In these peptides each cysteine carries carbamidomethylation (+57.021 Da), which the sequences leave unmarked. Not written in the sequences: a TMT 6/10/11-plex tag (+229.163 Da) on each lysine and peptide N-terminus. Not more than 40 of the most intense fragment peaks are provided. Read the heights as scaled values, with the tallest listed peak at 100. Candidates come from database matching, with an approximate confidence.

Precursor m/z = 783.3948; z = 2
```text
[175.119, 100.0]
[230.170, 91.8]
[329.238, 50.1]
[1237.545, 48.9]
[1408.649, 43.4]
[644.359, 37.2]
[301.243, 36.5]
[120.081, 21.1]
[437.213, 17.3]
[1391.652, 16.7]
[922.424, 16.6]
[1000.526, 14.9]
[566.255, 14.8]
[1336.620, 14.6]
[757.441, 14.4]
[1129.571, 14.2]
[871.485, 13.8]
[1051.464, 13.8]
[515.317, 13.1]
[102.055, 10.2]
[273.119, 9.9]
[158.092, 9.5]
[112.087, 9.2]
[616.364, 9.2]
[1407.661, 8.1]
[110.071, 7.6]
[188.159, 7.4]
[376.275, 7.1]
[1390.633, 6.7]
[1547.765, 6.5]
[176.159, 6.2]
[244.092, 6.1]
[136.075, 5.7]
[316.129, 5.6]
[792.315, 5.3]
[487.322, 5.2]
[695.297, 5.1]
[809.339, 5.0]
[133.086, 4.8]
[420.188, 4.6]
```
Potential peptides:
1. VWEINEEFDR, 0.99
Modified residues: only the fixed ones
Chemical formula: C68[13C]4H105N16[15N]O22
Backbone bonds with an ion: 8 of 9
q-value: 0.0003
Protein match: Sodium-dependent multivitamin transporter (NEMVEDRAFT_v1g21386, A7S7I6)
Protein's organism: Nematostella vectensis
Order not shown by the fragments: F8-D9
Labelled peaks:
- imm E, 102.06
- imm R-NH3, 112.09
- imm F, 120.08
- y1-NH3, 158.09
- y1, 175.12
- tag ion, 230.17
- int(NE), 244.09
- y2-NH3, 273.12
- a1, 301.24
- int(WE), 316.13
- b1, 329.24
- y3-NH3, 420.19
- y3, 437.21
- a2, 487.32
- b2, 515.32
- y4, 566.26
- a3, 616.36
- b3, 644.36
- y5, 695.30
- b4, 757.44
- y6-NH3, 792.32
- y6, 809.34
- b5, 871.49
- y7, 922.42
- b6, 1000.53
- y8, 1051.46
- b7, 1129.57
- y9, 1237.55
- b9, 1391.65

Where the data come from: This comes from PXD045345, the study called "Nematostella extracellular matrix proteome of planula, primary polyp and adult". The analysed material came from Nematostella vectensis. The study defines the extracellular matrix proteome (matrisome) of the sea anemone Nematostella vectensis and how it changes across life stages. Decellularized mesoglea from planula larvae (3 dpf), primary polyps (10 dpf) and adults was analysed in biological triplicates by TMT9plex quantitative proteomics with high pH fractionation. Conditions of this sample: material: decellularized mesoglea (extracellular matrix). Proteolysis was carried out with trypsin. For these measurements the instrument was Q Exactive.